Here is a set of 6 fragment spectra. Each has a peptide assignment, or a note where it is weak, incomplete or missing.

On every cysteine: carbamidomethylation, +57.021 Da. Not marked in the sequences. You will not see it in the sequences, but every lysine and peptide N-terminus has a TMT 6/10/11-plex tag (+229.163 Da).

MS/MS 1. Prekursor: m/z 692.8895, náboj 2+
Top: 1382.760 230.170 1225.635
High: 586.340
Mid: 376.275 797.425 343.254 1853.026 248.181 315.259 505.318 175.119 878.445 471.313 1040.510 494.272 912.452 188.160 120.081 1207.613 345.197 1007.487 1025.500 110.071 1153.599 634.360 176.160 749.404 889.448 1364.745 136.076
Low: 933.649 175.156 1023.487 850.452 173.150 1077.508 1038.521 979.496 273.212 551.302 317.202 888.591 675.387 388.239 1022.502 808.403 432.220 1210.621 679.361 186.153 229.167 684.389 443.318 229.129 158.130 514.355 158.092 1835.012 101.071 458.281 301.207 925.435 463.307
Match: unknown

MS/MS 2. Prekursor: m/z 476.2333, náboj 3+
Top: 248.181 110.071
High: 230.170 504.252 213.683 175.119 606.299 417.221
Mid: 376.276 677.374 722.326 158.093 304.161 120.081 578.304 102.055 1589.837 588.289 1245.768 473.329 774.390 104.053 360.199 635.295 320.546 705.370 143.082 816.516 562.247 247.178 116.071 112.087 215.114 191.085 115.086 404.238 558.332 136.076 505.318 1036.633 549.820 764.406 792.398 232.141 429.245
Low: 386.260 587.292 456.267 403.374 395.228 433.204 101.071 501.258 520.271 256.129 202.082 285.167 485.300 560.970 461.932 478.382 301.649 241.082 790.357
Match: no confident match

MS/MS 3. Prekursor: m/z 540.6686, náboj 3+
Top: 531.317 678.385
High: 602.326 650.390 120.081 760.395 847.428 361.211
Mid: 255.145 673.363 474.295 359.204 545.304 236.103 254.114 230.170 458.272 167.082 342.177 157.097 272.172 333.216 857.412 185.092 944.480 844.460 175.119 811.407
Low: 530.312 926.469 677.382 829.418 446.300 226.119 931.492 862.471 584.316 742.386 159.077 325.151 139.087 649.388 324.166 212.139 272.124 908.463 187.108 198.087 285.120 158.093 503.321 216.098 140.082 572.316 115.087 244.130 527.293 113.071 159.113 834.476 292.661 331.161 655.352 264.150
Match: none found

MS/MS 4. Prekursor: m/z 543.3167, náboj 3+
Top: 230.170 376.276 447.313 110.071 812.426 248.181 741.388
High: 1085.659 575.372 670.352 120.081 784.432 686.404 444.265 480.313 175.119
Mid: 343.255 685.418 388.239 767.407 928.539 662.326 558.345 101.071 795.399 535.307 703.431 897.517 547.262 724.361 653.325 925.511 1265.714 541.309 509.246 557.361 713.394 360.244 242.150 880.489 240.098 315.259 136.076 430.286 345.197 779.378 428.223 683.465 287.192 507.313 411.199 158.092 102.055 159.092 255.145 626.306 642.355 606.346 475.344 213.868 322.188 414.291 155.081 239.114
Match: unidentified

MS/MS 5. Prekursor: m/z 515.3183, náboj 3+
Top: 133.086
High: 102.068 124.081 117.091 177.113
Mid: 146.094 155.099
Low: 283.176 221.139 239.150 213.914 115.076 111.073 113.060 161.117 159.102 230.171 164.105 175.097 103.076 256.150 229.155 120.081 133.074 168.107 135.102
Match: no reliable match

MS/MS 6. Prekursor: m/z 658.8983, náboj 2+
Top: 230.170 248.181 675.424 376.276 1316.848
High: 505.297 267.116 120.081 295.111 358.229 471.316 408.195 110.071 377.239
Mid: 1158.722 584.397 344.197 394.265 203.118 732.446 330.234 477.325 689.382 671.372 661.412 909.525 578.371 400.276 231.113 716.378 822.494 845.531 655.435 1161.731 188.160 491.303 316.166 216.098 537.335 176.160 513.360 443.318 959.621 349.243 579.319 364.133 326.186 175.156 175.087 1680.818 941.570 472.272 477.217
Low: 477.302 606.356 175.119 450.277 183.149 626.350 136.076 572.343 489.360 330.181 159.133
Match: no peptide assigned

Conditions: Sampled organism(s): Homo sapiens. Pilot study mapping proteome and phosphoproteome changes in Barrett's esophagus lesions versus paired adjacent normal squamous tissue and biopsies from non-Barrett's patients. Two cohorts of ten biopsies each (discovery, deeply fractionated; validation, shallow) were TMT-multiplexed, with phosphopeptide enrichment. Digestion was done with trypsin. Instrument | Q Exactive HF-X. Peaks come from MaxQuant's processed lists, in which most multiply charged fragments are given as 1+.